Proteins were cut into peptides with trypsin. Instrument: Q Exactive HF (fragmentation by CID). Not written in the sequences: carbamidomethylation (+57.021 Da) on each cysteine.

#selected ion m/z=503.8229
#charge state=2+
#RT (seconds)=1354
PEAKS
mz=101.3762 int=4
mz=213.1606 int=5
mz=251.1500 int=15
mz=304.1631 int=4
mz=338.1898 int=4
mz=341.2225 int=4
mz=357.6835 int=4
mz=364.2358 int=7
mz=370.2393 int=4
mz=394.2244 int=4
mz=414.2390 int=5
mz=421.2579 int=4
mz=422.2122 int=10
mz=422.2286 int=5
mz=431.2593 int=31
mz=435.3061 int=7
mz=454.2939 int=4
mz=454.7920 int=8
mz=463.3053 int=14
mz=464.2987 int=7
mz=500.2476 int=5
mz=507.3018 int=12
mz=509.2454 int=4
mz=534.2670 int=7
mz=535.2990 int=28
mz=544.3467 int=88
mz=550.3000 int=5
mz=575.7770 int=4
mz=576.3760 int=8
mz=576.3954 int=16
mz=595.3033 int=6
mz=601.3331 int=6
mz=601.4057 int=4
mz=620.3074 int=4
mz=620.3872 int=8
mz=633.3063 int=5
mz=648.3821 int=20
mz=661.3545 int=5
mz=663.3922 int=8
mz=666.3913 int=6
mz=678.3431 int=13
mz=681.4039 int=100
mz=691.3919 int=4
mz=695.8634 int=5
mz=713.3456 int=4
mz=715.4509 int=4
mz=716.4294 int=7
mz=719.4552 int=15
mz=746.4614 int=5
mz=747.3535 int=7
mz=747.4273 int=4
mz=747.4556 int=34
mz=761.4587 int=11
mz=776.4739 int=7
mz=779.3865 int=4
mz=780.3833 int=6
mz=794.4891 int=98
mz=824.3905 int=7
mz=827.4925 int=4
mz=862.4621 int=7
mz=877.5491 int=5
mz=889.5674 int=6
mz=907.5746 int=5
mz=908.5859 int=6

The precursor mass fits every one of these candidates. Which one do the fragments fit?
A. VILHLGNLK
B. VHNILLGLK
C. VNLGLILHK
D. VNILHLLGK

A, i.e. VILHLGNLK.

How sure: 99%
What each peak is:
y6 681.4039
y7 794.4891
y5 544.3467
b7 747.4556
y4 431.2593
b5 576.3954
a7 719.4552
int(LH) 251.1500
b4 463.3053
a4 435.3061
int(ILH) 364.2358
y8 iso1 908.5859
y8 907.5746
y4-NH3 414.2390
b2 213.1606
y8++ 454.2939
int(LHLG) 421.2579